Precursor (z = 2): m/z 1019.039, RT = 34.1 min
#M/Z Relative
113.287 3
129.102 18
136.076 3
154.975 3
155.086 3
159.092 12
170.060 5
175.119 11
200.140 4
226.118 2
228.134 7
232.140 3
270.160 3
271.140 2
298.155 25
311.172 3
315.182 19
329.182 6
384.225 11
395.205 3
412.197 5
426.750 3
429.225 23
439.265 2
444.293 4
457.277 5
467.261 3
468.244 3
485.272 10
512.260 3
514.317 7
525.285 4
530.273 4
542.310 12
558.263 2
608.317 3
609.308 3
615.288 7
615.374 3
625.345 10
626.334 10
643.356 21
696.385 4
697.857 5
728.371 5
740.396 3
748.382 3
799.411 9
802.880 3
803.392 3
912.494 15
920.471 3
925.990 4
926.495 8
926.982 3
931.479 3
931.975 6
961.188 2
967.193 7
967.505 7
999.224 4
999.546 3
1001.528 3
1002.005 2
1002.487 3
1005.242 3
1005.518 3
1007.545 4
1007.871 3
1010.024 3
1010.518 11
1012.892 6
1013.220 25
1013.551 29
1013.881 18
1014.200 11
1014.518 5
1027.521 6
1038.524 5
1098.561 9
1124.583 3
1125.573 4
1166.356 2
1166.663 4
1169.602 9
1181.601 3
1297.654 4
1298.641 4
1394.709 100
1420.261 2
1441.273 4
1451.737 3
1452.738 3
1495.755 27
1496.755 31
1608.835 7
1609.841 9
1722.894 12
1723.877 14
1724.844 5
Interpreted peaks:
* 136.076 = imm(Y)
* 159.092 = imm(W)
* 175.119 = y1
* 200.140 = internal-NI-CO
* 226.118 = internal-PQ
* 228.134 = internal-NI
* 232.140 = y2
* 271.140 = internal-QAA
* 298.155 = b2-NH3
* 311.172 = internal-NIT-H2O
* 315.182 = b2
* 329.182 = internal-NIT
* 395.205 = y3
* 412.197 = b3-NH3
* 429.225 = b3
* 457.277 = internal-KNIT
* 514.317 = a4
* 525.285 = b4-NH3
* 542.310 = b4
* 558.263 = y4
* 615.288 = y5
* 625.345 = b5-H2O
* 626.334 = b5-NH3
* 643.356 = b5
* 697.857 = y13^2
* 728.371 = y6
* 748.382 = y14^2
* 799.411 = y7
* 912.494 = y8
* 925.990 = y17^2
* 926.495 = y17^2 13C
* 931.975 = b17^2
* 1010.024 = precursor-H2O^2
* 1010.518 = precursor-NH3^2
* 1027.521 = y9
* 1098.561 = y10
* 1125.573 = b10
* 1169.602 = y11
* 1297.654 = y12
* 1394.709 = y13
* 1495.755 = y14
* 1496.755 = y14 13C
* 1608.835 = y15
* 1609.841 = y15 13C
* 1722.894 = y16
Likeliest peptide: WKNITPQAADIALGYYGR (99%)
PTMs: none
Elemental formula: C94H141N25O26
Cleavages seen: 17 of 17
From protein: Methylmalonyl-CoA carboxytransferase (Amuc_2034, B2UP73)
Location: 358-375
Species: Akkermansia muciniphila

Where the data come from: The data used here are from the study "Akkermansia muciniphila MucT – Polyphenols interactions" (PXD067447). The sample is from Akkermansia muciniphila ATCC BAA-835. Sample details: strain: MucT (ATCC BAA-835); material: cells; medium: basal medium; treatment: vehicle control; time: 12 h. The proteins had been digested by trypsin. Acquisition: HCD on Orbitrap Exploris 480.